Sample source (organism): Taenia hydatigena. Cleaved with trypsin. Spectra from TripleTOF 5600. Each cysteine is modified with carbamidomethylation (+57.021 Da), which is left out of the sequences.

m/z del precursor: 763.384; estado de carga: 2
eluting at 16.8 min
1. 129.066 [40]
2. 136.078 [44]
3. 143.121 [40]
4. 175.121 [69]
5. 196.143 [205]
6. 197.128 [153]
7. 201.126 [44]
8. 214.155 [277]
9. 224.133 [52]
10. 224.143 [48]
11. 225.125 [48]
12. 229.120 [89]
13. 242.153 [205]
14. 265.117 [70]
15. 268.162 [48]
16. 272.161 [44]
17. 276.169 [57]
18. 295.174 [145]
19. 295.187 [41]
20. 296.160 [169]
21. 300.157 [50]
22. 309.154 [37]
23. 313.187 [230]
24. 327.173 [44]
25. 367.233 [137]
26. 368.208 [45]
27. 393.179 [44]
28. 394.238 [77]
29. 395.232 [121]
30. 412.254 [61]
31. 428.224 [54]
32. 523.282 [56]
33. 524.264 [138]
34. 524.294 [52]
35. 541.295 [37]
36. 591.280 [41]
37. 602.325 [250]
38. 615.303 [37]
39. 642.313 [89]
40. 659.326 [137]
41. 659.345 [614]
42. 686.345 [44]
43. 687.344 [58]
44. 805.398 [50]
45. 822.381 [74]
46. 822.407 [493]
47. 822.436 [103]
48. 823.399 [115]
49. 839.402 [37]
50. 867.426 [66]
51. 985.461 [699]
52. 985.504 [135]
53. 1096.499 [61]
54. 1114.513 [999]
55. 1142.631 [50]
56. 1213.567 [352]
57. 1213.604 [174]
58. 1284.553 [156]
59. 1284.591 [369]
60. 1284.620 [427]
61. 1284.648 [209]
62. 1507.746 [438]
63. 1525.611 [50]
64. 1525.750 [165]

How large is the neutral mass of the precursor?
The expression (m/z − 1.00728) × 2 evaluates to 1524.753 Da.

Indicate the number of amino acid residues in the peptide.
Residues: 13.

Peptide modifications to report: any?
No, none to report.

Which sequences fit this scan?
1. QIAVEYYGPTQTR - 99%

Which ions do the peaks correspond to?
m/z 136.078: imm(Y)
m/z 175.121: y1
m/z 214.155: a2
m/z 224.143: b2-H2O
m/z 225.125: b2-NH3
m/z 229.120: internal VE
m/z 242.153: b2
m/z 276.169: y2
m/z 295.174: b3-H2O
m/z 296.160: b3-NH3
m/z 300.157: internal AVE
m/z 313.187: b3
m/z 394.238: b4-H2O
m/z 395.232: b4-NH3
m/z 412.254: b4
m/z 523.282: b5-H2O
m/z 524.264: b5-NH3
m/z 541.295: b5
m/z 602.325: y5
m/z 642.313: y6-NH3
m/z 659.345: y6
m/z 686.345: b6-H2O
m/z 687.344: b6-NH3
m/z 822.407: y7
m/z 867.426: b7
m/z 985.461: y8
m/z 1096.499: y9-H2O
m/z 1114.513: y9
m/z 1213.567: y10
m/z 1284.620: y11

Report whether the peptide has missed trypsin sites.
No missed sites.

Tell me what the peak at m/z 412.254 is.
It is b4 at m/z 412.254: the first 4 residues (QIAV), charge 1+.